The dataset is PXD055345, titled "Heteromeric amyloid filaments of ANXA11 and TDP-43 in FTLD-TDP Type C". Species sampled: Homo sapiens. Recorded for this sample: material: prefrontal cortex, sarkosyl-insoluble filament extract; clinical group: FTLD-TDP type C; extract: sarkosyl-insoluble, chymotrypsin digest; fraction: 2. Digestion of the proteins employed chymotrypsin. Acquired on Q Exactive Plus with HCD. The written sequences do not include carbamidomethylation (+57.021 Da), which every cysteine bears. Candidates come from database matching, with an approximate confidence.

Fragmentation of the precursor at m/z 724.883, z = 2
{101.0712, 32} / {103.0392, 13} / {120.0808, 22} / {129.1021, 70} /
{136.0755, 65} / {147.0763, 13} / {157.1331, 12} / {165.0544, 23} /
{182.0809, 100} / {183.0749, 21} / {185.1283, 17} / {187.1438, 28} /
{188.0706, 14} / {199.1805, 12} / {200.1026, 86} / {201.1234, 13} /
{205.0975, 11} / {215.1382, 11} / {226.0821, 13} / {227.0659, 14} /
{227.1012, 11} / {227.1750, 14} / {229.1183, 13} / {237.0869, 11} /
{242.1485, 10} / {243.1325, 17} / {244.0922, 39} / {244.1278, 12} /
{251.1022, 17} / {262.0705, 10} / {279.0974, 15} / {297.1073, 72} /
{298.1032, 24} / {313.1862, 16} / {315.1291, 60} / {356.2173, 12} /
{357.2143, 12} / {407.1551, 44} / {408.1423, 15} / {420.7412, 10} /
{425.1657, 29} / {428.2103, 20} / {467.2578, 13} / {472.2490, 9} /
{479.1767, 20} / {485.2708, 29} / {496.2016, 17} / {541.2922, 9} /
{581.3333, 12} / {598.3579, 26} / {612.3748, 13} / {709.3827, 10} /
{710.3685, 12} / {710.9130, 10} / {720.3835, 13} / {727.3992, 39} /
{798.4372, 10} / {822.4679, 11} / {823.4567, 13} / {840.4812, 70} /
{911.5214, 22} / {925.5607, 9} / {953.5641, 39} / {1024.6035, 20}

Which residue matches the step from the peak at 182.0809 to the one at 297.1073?
gap=115.0264; residue=aspartate (D); residue mass=115.0269

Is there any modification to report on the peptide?
Nope.

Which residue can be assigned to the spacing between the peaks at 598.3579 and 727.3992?
The observed gap, 129.0413, agrees with the residue mass of glutamate (E), 129.0426.

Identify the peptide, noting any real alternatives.
- IDKQLELLAQDY: 0.99

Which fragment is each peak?
| m/z | ion |
|---|---|
| 182.08 | y1 |
| 200.10 | internal AQ |
| 297.11 | y2 |
| 840.48 | b7 |
| 136.08 | Imm-Y |
| 315.13 | internal AQD |
| 407.16 | y3-18 |
| 953.56 | b8 |
| 244.09 | internal QD |
| 727.40 | b6 |
| 101.07 | Imm-Q |
| 485.27 | b4 |
| 425.17 | y3 |
| 598.36 | b5 |
| 479.18 | y4-17 |
| 1024.60 | b9 |
| 428.21 | internal LAQD |
| 243.13 | internal LE |
| 185.13 | internal LA |
| 496.20 | y4 |
| 313.19 | internal LAQ |
| 408.14 | y3-17 |
| 279.10 | y2-18 |
| 227.18 | internal LL |
| 823.46 | b7-17 |
| 201.12 | a2 |
| 467.26 | b4-18 |
| 229.12 | b2 |
| 199.18 | internal LL-28 |
| 356.22 | internal LEL |
| 244.13 | internal DK |
| 710.37 | b6-17 |
| 581.33 | b5-17 |
| 157.13 | internal LA-28 |
| 357.21 | b3 |
| 822.47 | b7-18 |
| 215.14 | internal LE-28 |
| 420.74 | b7^2+ |
| 242.15 | internal QL |
| 709.38 | b6-18 |

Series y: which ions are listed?
y1, y2, y3 and y4.